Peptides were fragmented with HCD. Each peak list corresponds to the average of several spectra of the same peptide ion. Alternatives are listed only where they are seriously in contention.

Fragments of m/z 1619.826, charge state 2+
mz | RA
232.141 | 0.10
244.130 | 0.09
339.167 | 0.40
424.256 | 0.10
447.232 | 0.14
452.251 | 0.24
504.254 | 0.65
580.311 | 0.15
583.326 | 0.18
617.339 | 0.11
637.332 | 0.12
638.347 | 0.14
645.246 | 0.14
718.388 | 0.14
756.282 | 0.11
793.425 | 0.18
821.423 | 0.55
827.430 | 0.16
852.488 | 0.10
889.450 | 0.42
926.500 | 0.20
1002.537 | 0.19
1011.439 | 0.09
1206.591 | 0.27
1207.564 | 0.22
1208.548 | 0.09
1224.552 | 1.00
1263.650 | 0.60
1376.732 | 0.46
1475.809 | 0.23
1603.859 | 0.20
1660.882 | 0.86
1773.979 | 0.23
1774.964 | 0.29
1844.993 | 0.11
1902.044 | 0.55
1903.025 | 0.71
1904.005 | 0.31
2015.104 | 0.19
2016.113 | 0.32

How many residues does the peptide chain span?
Its length is 35 residues.

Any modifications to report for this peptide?
Yes, it bears cyclisation to pyroglutamate on Q1.

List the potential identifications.
Q(-17.03)VQIQGGDDSNVIGAIGGAVLGGFLGNTIGGGTGR
Conf.: 99%

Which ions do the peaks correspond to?
  232.141 y2
  339.167 b3
  424.256 a4
  447.232 y5
  452.251 b4
  504.254 y6
  580.311 b5
  617.339 y7
  637.332 b6
  718.388 y8
  793.425 y18-H2O 2+
  889.450 y10
  1002.537 y11
  1011.439 b10
  1224.552 b12
  1263.650 y14
  1376.732 y15
  1475.809 y16
  1603.859 y18
  1660.882 y19
  1773.979 y20
  1774.964 y20 M+1
  1844.993 y21
  2015.104 y23
  2016.113 y23 M+1